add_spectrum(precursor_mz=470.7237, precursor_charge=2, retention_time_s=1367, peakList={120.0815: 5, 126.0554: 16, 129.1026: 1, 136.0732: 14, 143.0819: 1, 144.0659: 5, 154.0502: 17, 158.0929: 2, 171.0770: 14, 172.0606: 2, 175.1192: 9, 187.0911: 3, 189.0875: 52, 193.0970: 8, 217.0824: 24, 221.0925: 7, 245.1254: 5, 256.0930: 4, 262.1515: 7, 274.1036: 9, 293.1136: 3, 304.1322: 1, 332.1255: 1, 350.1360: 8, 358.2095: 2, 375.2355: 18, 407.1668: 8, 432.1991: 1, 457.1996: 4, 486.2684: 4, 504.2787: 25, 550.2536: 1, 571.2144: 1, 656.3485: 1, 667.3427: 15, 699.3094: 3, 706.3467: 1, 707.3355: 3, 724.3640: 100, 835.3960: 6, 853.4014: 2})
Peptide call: SEGYEISR, 0.99
Molecular formula: C39H61N11O16; Error: +3.3 ppm; Bond coverage: 7 of 7; Organism: Brucella abortus; Order taken from the database: none
Assigned peaks: 158.0929 -> y1-NH3, 175.1192 -> y1, 189.0875 -> a2, 193.0970 -> internal GY-CO, 217.0824 -> b2, 221.0925 -> internal GY, 245.1254 -> y2-NH3, 256.0930 -> b3-H2O, 262.1515 -> y2, 274.1036 -> b3, 293.1136 -> internal YE, 332.1255 -> internal EGY-H2O, 350.1360 -> internal EGY, 358.2095 -> y3-NH3, 375.2355 -> y3, 486.2684 -> y4-H2O, 504.2787 -> y4, 667.3427 -> y5, 706.3467 -> y6-H2O, 707.3355 -> y6-NH3, 724.3640 -> y6, 835.3960 -> y7-H2O, 853.4014 -> y7

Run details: Sampled organism(s): Brucella abortus. Experimental condition: strain: 104-M; material: cells. Digestion enzyme: trypsin. Note that the instrument was Q Exactive.